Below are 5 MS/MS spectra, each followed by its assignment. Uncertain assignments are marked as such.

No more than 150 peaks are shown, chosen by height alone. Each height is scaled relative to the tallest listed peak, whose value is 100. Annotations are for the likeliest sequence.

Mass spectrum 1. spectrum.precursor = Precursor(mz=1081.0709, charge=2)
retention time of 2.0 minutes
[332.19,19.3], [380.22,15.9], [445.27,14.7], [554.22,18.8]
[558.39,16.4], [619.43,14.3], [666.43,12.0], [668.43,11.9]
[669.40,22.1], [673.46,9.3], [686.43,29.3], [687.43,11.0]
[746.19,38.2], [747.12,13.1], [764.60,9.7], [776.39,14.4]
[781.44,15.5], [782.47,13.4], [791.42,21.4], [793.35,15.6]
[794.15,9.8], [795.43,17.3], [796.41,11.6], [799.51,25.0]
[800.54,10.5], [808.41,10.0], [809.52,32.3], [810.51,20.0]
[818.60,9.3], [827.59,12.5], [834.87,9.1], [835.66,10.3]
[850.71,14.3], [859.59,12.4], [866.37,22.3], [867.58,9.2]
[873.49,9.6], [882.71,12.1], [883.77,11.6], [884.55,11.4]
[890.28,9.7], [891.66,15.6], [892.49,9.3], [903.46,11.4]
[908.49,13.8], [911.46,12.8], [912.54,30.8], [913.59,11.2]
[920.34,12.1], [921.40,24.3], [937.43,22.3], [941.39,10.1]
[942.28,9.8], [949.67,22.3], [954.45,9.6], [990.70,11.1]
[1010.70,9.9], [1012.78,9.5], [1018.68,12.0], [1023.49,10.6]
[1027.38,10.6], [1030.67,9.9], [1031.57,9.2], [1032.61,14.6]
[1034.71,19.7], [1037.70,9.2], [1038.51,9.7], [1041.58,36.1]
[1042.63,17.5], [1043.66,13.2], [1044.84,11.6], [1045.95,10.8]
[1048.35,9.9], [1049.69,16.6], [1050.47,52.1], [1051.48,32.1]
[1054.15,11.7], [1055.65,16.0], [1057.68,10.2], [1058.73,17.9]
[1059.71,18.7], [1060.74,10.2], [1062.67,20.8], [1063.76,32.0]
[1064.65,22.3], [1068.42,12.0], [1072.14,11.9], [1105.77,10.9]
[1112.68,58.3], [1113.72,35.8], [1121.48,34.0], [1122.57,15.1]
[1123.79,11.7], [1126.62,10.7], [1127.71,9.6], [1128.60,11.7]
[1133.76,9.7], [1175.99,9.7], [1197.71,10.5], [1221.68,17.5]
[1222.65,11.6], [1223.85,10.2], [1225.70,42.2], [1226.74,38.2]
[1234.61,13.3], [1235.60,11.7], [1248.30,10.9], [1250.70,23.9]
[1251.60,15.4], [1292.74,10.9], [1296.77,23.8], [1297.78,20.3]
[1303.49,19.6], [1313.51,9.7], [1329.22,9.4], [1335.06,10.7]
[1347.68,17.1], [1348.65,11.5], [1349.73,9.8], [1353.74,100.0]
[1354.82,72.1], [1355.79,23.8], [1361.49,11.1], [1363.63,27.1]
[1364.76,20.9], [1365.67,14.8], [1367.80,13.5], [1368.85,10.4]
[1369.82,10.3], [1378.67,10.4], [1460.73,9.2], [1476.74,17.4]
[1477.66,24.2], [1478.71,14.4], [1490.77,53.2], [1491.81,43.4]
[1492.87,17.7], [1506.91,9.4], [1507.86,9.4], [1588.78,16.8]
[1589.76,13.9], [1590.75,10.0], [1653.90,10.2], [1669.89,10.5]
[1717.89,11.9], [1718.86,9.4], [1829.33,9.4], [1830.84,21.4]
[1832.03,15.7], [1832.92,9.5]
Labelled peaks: y4 (332.19); y5 +L (445.27); y6 +L (558.39); y7 +Q (686.43); y8 +I (799.51); y9 +L (912.54); y10 +E (1041.58); y11 +A (1112.68); y12 +L (1225.70); y13 +A (1296.77); y14 +G (1353.74); y15 +H (1490.77); y15^2 (746.19); y16 +Y (1653.90); y16^2 (827.59); b9 (1048.35); y7-NH3 (669.40); y8-H2O (781.44); y7 iso1 (687.43); y8 iso1 (800.54); y9 iso1 (913.59); y10 iso1 (1042.63); y11 iso1 (1113.72); y12 iso1 (1226.74); y13 iso1 (1297.78); y14 iso1 (1354.82); y15 iso1 (1491.81)
Sequences that fit:
1) N(deam)YDIYHGALAELIQLLGAGK picked at isotope +1 (0.85)
2) something unlisted (0.15)
Intensity explained: 32%; Backbone bonds with an ion: 13 of 19; Measured neutral mass: 2160.127 Da (M+1 peak); Order taken from the database: N1-I4, G17-K20

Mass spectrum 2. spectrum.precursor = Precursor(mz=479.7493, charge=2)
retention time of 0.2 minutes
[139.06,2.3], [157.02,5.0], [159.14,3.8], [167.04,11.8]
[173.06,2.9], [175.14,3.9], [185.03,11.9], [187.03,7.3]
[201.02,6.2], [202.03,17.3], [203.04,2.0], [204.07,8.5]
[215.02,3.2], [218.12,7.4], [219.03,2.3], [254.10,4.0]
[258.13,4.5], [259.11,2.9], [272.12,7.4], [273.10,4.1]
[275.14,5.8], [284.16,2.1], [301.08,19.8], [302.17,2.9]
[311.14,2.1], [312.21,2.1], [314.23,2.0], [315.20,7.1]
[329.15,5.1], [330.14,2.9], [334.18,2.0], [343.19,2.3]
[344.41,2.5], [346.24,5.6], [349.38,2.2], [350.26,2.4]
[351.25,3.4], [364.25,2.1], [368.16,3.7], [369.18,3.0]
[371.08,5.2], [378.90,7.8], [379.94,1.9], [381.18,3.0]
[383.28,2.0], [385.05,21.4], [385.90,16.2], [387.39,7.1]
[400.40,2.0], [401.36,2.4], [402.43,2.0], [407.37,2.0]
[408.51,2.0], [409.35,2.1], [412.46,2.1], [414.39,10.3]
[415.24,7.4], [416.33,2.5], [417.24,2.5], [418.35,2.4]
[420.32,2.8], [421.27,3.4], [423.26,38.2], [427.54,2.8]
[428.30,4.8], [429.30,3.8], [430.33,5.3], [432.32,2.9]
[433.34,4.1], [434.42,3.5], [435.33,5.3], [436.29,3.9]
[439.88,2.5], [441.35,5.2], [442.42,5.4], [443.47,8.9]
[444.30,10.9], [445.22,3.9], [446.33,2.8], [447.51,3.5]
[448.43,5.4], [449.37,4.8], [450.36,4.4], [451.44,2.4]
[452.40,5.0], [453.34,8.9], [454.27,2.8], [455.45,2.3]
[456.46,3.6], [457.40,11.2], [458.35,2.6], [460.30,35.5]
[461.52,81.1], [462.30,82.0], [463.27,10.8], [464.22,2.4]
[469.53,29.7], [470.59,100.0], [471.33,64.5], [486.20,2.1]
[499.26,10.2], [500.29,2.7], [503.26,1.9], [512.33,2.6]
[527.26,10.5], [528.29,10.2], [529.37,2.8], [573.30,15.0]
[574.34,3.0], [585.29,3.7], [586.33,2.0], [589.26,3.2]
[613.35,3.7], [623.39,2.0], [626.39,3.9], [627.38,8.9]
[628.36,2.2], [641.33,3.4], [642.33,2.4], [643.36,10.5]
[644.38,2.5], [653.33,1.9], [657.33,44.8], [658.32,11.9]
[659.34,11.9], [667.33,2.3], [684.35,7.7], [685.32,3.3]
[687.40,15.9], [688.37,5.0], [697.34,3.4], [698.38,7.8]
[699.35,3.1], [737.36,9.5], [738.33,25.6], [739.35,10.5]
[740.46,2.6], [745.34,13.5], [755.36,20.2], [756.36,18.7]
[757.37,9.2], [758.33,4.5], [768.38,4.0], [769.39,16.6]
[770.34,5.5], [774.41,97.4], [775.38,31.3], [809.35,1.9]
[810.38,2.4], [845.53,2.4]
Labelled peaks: y2 +GK (204.07); y3 +A (275.14); y4 +A (346.24); y5 +N (460.30); y6 +L (573.30); y7 +N (687.40); y8 +S (774.41); y9^2 +A (423.26); b2 +(ac)-AA (185.03); b3 +S (272.12); b5 +NL (499.26); b6 +N (613.35); b7 +A (684.35); b8 +A (755.36); b2-H2O (167.04); b3-H2O (254.10); b4-H2O (368.16); b7-NH3 (667.33); b8-H2O (737.36); b8-NH3 (738.33); parent-H2O^2 (470.59); b5 iso1 (500.29); y6 iso1 (574.34); b7 iso1 (685.32); y7 iso1 (688.37); b8-NH3 iso1 (739.35); y8 iso1 (775.38)
Sequences that fit:
1) (ac)-AASNLNAAGK (0.80)
2) something unlisted (0.20)
Measured neutral mass: 957.484 Da

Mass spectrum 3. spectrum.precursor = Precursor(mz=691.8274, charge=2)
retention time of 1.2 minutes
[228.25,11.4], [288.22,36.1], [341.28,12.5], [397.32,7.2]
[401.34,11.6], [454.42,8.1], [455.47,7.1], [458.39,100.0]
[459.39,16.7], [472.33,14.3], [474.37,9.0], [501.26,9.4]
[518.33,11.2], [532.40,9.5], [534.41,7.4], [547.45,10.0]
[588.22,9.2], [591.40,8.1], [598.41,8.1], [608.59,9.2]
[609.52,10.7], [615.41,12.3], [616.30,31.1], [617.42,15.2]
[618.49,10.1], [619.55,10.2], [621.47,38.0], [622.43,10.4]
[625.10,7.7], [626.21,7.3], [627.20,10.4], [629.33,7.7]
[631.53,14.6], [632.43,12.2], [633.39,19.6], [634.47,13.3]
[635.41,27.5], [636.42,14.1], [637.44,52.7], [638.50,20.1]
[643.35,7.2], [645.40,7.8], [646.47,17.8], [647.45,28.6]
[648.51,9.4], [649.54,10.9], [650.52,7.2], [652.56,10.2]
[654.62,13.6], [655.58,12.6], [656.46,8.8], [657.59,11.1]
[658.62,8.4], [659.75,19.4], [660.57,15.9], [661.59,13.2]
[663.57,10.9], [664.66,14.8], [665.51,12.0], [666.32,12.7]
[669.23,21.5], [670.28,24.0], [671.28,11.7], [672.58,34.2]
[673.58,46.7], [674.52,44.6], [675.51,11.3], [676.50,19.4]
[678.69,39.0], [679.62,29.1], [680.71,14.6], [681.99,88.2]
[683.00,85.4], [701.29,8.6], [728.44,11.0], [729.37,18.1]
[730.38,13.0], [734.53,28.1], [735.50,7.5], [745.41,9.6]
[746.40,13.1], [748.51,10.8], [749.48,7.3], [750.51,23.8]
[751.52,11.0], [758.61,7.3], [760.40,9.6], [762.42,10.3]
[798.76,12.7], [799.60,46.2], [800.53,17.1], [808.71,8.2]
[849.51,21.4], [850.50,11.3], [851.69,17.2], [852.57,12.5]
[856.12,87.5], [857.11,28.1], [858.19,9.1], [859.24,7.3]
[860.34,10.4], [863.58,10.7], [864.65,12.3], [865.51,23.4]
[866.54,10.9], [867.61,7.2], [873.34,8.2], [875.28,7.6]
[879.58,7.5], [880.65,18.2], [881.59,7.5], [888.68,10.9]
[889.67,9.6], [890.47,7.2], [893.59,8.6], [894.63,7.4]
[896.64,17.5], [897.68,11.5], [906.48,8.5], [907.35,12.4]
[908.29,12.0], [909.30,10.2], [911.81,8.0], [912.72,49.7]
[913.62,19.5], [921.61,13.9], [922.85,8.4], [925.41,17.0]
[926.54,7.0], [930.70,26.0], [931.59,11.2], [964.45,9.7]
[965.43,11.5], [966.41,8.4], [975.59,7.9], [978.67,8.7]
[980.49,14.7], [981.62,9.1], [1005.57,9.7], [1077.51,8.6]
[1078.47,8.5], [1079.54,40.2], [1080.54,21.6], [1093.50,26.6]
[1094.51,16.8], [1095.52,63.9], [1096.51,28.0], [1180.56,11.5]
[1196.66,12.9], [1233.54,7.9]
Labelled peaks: none made
Sequences that fit: unknown
Measured neutral mass: 1381.640 Da

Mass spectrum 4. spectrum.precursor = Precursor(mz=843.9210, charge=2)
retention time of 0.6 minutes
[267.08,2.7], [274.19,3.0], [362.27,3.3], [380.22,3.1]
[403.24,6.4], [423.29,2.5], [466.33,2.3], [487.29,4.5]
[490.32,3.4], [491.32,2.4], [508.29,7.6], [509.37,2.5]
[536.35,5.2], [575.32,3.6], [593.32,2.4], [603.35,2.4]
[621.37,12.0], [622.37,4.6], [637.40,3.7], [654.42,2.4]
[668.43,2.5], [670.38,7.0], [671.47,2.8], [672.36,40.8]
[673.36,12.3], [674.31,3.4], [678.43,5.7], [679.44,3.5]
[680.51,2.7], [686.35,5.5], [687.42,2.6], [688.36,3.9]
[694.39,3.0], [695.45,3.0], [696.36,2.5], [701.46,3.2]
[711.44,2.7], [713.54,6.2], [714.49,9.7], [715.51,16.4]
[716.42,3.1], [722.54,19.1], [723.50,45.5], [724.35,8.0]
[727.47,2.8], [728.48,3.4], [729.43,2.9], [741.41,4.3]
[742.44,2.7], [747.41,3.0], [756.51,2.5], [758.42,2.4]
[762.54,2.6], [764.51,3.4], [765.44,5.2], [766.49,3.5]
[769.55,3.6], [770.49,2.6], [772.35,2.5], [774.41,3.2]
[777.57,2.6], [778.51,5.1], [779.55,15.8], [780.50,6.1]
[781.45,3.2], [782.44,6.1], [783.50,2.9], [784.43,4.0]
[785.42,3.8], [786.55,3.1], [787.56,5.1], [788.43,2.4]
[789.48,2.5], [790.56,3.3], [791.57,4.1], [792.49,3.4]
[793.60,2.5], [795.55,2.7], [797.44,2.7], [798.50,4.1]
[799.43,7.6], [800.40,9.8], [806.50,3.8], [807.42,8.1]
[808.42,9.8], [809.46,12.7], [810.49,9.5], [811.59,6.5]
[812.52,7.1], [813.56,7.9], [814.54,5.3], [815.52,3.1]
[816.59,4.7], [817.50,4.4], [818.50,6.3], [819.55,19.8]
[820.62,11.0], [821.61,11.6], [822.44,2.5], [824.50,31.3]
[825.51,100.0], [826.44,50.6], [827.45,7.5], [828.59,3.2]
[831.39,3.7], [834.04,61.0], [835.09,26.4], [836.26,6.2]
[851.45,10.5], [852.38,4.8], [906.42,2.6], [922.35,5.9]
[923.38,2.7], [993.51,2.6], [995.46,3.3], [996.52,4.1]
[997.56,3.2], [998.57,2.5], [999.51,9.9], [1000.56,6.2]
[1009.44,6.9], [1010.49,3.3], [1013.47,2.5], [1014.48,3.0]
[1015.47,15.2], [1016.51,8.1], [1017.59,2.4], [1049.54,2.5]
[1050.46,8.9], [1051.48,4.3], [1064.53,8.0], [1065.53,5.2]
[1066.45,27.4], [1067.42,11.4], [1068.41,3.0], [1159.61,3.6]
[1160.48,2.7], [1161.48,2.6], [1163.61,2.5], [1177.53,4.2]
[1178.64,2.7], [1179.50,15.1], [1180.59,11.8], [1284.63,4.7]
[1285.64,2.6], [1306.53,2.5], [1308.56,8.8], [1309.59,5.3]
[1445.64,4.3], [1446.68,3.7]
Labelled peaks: none made
Sequences that fit: unknown
Measured neutral mass: 1685.827 Da

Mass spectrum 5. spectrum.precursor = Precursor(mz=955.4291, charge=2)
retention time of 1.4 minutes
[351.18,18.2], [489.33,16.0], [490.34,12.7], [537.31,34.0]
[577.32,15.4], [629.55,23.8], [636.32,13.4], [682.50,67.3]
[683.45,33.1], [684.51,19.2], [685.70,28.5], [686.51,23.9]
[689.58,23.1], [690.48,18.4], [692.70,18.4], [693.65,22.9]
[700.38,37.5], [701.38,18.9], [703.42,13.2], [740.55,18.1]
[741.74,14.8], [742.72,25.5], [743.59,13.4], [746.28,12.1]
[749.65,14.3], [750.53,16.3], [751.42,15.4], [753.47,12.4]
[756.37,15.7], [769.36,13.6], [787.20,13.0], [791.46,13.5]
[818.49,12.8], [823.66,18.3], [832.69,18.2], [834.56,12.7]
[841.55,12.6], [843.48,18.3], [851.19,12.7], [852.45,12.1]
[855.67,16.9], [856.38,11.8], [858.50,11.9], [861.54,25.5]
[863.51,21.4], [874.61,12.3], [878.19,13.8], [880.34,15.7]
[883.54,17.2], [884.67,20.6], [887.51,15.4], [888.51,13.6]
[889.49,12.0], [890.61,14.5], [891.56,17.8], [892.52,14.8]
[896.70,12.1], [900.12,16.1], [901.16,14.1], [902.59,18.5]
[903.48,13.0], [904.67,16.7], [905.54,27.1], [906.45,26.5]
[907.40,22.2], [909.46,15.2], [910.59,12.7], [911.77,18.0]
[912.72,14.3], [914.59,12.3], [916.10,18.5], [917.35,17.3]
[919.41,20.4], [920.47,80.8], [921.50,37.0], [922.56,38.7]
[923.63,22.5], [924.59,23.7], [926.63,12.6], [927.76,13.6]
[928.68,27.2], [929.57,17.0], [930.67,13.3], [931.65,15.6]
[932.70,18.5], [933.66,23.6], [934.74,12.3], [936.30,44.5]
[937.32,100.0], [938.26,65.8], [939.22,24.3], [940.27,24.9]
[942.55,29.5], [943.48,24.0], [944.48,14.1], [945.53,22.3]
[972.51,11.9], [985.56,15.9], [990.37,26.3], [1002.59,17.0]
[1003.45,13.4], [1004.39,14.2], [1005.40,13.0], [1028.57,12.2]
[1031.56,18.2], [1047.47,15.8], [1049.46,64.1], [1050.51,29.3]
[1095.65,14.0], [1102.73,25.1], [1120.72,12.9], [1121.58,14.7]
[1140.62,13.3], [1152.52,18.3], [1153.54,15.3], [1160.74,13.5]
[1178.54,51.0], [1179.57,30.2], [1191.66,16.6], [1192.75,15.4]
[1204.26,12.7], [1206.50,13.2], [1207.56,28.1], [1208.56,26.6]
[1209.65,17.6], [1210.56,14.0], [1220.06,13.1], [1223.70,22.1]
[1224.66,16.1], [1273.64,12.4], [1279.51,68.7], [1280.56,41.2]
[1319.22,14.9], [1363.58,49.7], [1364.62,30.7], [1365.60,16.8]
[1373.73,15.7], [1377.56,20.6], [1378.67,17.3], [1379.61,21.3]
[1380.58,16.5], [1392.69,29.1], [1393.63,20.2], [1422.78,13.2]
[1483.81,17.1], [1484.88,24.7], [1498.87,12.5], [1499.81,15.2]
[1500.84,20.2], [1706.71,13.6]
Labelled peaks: y3 +FGK (351.18); y5 +SV (537.31); y6 +Y (700.38); y7 +Y (863.51); y8 +G (920.47); y9 +E (1049.46); y10 +E (1178.54); y11 +T (1279.51); y12 +L (1392.69); b9 (990.37); b10 +G (1047.47); b15 (1706.71); y6 iso1 (701.38); y8 iso1 (921.50); y9 iso1 (1050.51); y10 iso1 (1179.57); y11 iso1 (1280.56); y12 iso1 (1393.63)
Sequences that fit:
1) MDAAQ(deam)LTEEGYYSVFGK (0.95)
Intensity explained: 20%; Backbone bonds with an ion: 10 of 16; Measured neutral mass: 1908.844 Da; Order taken from the database: M1-Q5, S13-V14, G16-K17

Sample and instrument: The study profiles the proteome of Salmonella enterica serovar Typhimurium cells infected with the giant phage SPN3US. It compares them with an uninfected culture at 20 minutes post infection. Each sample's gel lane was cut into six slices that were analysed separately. Peptides were generated by digestion with trypsin. Measured on LTQ Orbitrap Velos. Expect fragment mass errors of up to 0.5 m/z.